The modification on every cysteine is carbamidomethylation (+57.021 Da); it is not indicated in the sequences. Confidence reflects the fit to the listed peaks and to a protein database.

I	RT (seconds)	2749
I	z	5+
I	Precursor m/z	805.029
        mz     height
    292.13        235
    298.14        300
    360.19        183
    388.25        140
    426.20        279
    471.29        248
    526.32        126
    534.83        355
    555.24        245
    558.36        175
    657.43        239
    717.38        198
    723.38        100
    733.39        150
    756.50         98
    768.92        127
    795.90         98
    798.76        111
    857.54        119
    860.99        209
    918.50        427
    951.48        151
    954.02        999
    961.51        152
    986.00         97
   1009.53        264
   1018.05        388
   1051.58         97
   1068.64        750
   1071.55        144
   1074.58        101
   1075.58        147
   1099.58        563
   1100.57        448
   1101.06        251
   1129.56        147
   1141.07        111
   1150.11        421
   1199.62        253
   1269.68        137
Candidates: {"VVAINPVGEKFDPHQHQAISMVPAEQEPNTVVAVLQK as its M+1 isotope": "55%", "VVAINPVGEKFDPHLHQAISM[+15.9949]VPAEQEPNTVVAVLQK": "35%"}
Another sequence also explains some of the peaks.
Peak identities for the leading candidate: {"int PAE": 298.14, "y3": 388.25, "int PAEQ": 426.20, "y10-NH3²⁺": 526.32, "y10²⁺": 534.83, "int PAEQE": 555.24, "y5": 558.36, "y6": 657.43, "b20³⁺": 723.38, "y7": 756.50, "y8": 857.54, "y18-H2O²⁺": 961.51, "y19-H2O²⁺": 1018.05, "y10": 1068.64, "b21-H2O²⁺": 1141.07, "b22²⁺": 1199.62, "b12": 1269.68}

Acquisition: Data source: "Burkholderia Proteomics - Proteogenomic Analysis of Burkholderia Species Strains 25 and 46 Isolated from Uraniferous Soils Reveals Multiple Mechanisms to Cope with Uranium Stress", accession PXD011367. Derived from Burkholderia sp. H5.7(2011). Sample conditions: strain: SRS-46; genome: SAMN08567954; material: cells; treatment: uranyl nitrate; dose: 1000 µM uranium; time: 1 day; medium: 4 M medium with 0.04% yeast extract. Protease for the digest: trypsin. The data come from Q Exactive.